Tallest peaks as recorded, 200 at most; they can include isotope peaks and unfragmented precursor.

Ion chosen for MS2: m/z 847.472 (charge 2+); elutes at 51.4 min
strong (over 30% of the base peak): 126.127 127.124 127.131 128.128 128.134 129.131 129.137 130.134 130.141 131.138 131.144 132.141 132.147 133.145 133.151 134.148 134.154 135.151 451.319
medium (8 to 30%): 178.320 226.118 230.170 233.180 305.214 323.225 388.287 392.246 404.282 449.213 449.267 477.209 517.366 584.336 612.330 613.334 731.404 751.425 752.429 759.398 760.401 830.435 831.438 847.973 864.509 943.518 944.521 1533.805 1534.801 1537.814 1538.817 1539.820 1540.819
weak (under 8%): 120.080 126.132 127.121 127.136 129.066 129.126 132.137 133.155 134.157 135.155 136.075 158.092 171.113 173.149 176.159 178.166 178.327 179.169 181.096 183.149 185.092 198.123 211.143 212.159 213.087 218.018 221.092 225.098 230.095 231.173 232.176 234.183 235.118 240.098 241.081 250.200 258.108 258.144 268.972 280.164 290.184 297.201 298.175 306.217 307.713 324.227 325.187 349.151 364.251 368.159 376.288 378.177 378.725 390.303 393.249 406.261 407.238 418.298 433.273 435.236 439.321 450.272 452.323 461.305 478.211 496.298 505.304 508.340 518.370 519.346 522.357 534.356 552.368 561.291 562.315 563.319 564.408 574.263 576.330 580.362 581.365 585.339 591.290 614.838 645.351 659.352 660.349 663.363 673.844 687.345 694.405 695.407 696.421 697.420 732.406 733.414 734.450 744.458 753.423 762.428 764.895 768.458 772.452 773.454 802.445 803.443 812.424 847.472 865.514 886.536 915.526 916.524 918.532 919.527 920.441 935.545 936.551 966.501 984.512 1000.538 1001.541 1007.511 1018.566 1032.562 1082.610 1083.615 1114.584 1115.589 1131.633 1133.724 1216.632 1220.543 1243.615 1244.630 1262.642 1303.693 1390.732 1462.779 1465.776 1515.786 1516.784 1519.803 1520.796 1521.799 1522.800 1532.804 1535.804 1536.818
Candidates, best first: {"(tmtpro)-SGYFALGNEK(tmtpro)": "high, 99%"}
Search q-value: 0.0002
Protein: U3 small nucleolar RNA-associated protein 18 homolog (UTP18, Q9Y5J1)
Precursor neutral mass: 1692.929 Da
Order not fixed by the main ion series: none
Fragment assignments: 130.141 is reporter, 134.154 is reporter, 129.131 is reporter, 134.148 is reporter, 130.134 is reporter, 133.151 is reporter, 128.128 is reporter, 129.137 is reporter, 131.138 is reporter, 126.127 is reporter, 127.131 is reporter, 131.144 is reporter, 132.147 is reporter, 128.134 is reporter, 132.141 is reporter, 135.151 is reporter, 133.145 is reporter, 127.124 is reporter, 451.319 is y1, 759.398 is b4, 830.435 is b5, 612.330 is b3, 305.214 is tag ion, 831.438 is b5 M+1, 760.401 is b4 M+1, 751.425 is y4, 392.246 is b1, 584.336 is a3, 449.267 is b2, 752.429 is y4 M+1, 613.334 is b3 M+1, 731.404 is a4, 864.509 is y5, 943.518 is b6, 585.339 is a3 M+1, 865.514 is y5 M+1, 936.551 is y6 M+1, 136.075 is Y immonium, 935.545 is y6, 732.406 is a4 M+1, 580.362 is y2, 364.251 is a1, 452.323 is y1 M+1, 694.405 is y3, 1083.615 is y7 M+1, 695.407 is y3 M+1, 1082.610 is y7, 802.445 is a5, 581.365 is y2 M+1, 1114.584 is b8, 803.443 is a5 M+1, 127.121 is reporter, 368.159 is int(GYF), 450.272 is b2 M+1, 393.249 is b1 M+1, 915.526 is a6, 306.217 is tag ion M+1, 133.155 is reporter, 1000.538 is b7, 120.080 is F immonium, 127.136 is reporter, 132.137 is reporter, 847.472 is precursor(2+), 135.155 is reporter, 126.132 is reporter, 733.414 is y4-H2O, 1243.615 is b9, 812.424 is b5-H2O, 129.126 is reporter, 134.157 is reporter

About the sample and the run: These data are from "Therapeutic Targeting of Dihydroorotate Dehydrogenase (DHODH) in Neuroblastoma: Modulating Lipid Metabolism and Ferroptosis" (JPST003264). The material is from Homo sapiens. Sample conditions: strain: SK-N-BE(2)C; material: cells; medium: DMEM with 10% fetal bovine serum; mixed conditions: Regorafenib vs DMSO vehicle, DHODH shRNA knockdown vs LacZ control; fraction: fraction 7. Cleaved with trypsin. Instrument: Orbitrap Fusion Lumos (fragmentation by HCD).